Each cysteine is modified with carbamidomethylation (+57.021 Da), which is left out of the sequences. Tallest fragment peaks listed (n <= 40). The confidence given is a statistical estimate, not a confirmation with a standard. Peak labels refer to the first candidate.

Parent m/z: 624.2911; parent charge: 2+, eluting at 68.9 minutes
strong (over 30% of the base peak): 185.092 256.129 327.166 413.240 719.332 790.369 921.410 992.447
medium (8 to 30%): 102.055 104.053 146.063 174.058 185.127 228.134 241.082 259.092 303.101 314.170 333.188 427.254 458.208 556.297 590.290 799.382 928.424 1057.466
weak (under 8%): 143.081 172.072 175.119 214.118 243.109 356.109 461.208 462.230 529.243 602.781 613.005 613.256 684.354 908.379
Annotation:
102.055  immonium E
104.053  immonium M
143.081  internal AA
175.119  y1
185.092  b2
214.118  internal AAA
228.134  a3
256.129  b3
327.166  b4
333.188  y3
458.208  b5
461.208  y8++
462.230  y4
529.243  b6
590.290  y5
719.332  y6
790.369  y7
921.410  y8
992.447  y9
Peptide call: [Acetyl]-AAAAMAEQESAR
Reliability: 0.99
Mods: acetylation on the N-terminus | Monoisotopic mass: 1246.5612 Da | Explained intensity: 62% | Order taken from the database: A1-A2, S10-A11

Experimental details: The sample is from Homo sapiens. Recorded for this sample: material: cells; strain: 143B.TK- and its rho0 derivative (mixed); method: SILAC labelling, Q Exactive; silac mix: rho0 cells versus parental 143B.TK- cells. Fragmentation type: HCD.